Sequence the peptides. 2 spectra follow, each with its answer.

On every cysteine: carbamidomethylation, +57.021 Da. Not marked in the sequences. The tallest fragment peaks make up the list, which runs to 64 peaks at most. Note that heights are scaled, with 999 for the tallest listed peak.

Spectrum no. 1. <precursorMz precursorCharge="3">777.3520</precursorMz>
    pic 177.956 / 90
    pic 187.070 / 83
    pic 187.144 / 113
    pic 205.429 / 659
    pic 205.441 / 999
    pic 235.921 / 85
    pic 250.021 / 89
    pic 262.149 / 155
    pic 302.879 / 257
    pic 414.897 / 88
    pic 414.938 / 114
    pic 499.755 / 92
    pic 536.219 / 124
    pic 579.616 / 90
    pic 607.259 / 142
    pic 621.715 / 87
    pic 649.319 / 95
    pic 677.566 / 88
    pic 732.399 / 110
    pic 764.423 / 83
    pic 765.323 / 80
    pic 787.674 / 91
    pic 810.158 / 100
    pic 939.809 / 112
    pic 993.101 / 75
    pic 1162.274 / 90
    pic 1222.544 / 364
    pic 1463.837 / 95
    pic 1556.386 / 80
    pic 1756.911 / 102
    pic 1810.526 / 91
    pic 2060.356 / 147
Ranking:
- M(ox)M(ox)LQATGETITEDDIEELMK (90%)
Peak labels:
    pic 177.956 / 90 = unassigned
    pic 187.070 / 83 = unassigned
    pic 187.144 / 113 = unassigned
    pic 205.429 / 659 = unassigned
    pic 205.441 / 999 = unassigned
    pic 235.921 / 85 = unassigned
    pic 250.021 / 89 = unassigned
    pic 262.149 / 155 = unassigned
    pic 302.879 / 257 = unassigned
    pic 414.897 / 88 = unassigned
    pic 414.938 / 114 = unassigned
    pic 499.755 / 92 = unassigned
    pic 536.219 / 124 = b4
    pic 579.616 / 90 = unassigned
    pic 607.259 / 142 = b5
    pic 621.715 / 87 = unassigned
    pic 649.319 / 95 = y5
    pic 677.566 / 88 = unassigned
    pic 732.399 / 110 = unassigned
    pic 764.423 / 83 = unassigned
    pic 765.323 / 80 = b7
    pic 787.674 / 91 = unassigned
    pic 810.158 / 100 = unassigned
    pic 939.809 / 112 = unassigned
    pic 993.101 / 75 = unassigned
    pic 1162.274 / 90 = unassigned
    pic 1222.544 / 364 = y10
    pic 1463.837 / 95 = unassigned
    pic 1556.386 / 80 = unassigned
    pic 1756.911 / 102 = unassigned
    pic 1810.526 / 91 = unassigned
    pic 2060.356 / 147 = unassigned

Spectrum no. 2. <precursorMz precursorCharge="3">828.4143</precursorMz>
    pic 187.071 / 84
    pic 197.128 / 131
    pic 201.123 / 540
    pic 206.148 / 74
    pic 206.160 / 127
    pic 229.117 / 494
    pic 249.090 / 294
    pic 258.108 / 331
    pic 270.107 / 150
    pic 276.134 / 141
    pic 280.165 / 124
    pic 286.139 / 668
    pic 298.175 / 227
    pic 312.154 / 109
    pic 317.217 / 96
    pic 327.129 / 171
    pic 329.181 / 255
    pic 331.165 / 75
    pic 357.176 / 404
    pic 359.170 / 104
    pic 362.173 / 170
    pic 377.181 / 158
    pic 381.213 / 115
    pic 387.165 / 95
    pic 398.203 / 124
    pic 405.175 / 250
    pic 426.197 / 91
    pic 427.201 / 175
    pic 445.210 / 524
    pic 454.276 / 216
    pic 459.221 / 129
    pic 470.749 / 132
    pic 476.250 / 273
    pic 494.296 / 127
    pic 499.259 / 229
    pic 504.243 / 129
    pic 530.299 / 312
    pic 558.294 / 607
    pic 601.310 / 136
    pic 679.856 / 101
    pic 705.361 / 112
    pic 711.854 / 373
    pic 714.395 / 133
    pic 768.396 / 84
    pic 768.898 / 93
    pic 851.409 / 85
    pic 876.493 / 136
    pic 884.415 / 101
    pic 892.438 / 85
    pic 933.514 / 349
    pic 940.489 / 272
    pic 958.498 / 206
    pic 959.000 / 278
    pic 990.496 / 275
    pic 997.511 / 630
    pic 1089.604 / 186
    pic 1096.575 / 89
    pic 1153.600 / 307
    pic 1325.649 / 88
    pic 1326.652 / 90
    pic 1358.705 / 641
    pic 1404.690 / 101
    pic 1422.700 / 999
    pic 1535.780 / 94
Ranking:
- VEGAFPVTM(ox)LPGDGVGPELM(ox)HAVK (99%)
Peak labels:
    pic 187.071 / 84 = internal EG
    pic 197.128 / 131 = internal PV
    pic 201.123 / 540 = a2
    pic 206.148 / 74 = unassigned
    pic 206.160 / 127 = unassigned
    pic 229.117 / 494 = b2
    pic 249.090 / 294 = internal TM(ox)
    pic 258.108 / 331 = internal EGA
    pic 270.107 / 150 = internal PGD
    pic 276.134 / 141 = internal GAF
    pic 280.165 / 124 = internal PVT-H2O
    pic 286.139 / 668 = b3
    pic 298.175 / 227 = internal PVT
    pic 312.154 / 109 = unassigned
    pic 317.217 / 96 = y3
    pic 327.129 / 171 = internal PGDG
    pic 329.181 / 255 = a4
    pic 331.165 / 75 = unassigned
    pic 357.176 / 404 = b4
    pic 359.170 / 104 = unassigned
    pic 362.173 / 170 = internal TM(ox)L
    pic 377.181 / 158 = unassigned
    pic 381.213 / 115 = unassigned
    pic 387.165 / 95 = unassigned
    pic 398.203 / 124 = unassigned
    pic 405.175 / 250 = internal EGAF
    pic 426.197 / 91 = internal PGDGV
    pic 427.201 / 175 = unassigned
    pic 445.210 / 524 = internal PVTM(ox)
    pic 454.276 / 216 = y4
    pic 459.221 / 129 = unassigned
    pic 470.749 / 132 = y8++
    pic 476.250 / 273 = a5
    pic 494.296 / 127 = unassigned
    pic 499.259 / 229 = y9++
    pic 504.243 / 129 = b5
    pic 530.299 / 312 = unassigned
    pic 558.294 / 607 = internal PVTM(ox)L
    pic 601.310 / 136 = unassigned
    pic 679.856 / 101 = y14-CH4SO++
    pic 705.361 / 112 = unassigned
    pic 711.854 / 373 = y14++
    pic 714.395 / 133 = y6
    pic 768.396 / 84 = y15++
    pic 768.898 / 93 = y15++ isotope
    pic 851.409 / 85 = unassigned
    pic 876.493 / 136 = y8-CH4SO
    pic 884.415 / 101 = unassigned
    pic 892.438 / 85 = y17++
    pic 933.514 / 349 = y9-CH4SO
    pic 940.489 / 272 = y8
    pic 958.498 / 206 = y19-CH4SO++
    pic 959.000 / 278 = y19-CH4SO++ isotope
    pic 990.496 / 275 = y19++
    pic 997.511 / 630 = y9
    pic 1089.604 / 186 = y11-CH4SO
    pic 1096.575 / 89 = y10
    pic 1153.600 / 307 = y11
    pic 1325.649 / 88 = y13
    pic 1326.652 / 90 = y13 isotope
    pic 1358.705 / 641 = y14-CH4SO
    pic 1404.690 / 101 = y14-H2O
    pic 1422.700 / 999 = y14
    pic 1535.780 / 94 = y15

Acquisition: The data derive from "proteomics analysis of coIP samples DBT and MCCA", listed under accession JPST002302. Origin (species): Mus musculus. The peptides result from digestion with trypsin. Setup: Q Exactive, HCD.